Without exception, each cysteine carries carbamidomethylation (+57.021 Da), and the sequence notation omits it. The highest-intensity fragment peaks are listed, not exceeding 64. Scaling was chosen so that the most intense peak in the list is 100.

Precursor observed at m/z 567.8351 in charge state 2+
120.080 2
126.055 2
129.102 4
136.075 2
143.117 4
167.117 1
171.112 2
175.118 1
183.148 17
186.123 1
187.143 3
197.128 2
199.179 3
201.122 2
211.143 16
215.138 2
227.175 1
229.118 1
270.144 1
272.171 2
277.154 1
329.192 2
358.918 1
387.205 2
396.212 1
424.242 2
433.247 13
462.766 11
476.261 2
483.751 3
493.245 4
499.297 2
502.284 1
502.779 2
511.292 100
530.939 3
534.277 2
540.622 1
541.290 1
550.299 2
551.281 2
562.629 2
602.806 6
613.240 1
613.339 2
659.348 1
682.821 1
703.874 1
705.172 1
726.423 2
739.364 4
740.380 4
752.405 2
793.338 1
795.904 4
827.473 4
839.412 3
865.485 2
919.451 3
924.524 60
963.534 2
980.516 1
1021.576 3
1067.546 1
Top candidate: IPPTLNNLPR
Assignment confidence: confident
PTMs: none | Formula: C51H87N15O14 | Calculated mass: 1133.6557 Da | Backbone bonds with an ion: 8 of 9 | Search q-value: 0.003 | Precursor neutral mass: 1133.656 Da | Specificity: one end was not made by the enzyme | Residues the ladder does not order: N7-L8
Fragment ions:
| m/z | ion |
|---|---|
| 175.12 | y1 +R |
| 272.17 | y2 +P |
| 499.30 | y4 +NL |
| 613.34 | y5 +N |
| 726.42 | y6 +L |
| 827.47 | y7 +T |
| 924.52 | y8 +P |
| 462.77 | y8^2 |
| 1021.58 | y9 +P |
| 511.29 | y9^2 |
| 211.14 | b2 +IP |
| 502.28 | y9-H2O^2 |
| 502.78 | y9-NH3^2 |
| 183.15 | a2 |
| 187.14 | int TL-CO |
| 197.13 | int TL-H2O |
| 215.14 | int TL |

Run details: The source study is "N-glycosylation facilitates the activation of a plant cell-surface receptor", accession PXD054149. Organism: Arabidopsis thaliana. Experimental condition: material: seedlings, MIK2-HA gel band; genotype: 35S::MIK2-HA overexpression; time: 2 weeks; medium: 1/2 MS plates; extract: anti-HA immunoprecipitation, in-gel trypsin digest. Digestion: trypsin. Mass spectrometer: Orbitrap Fusion Lumos. Fragmentation method: HCD.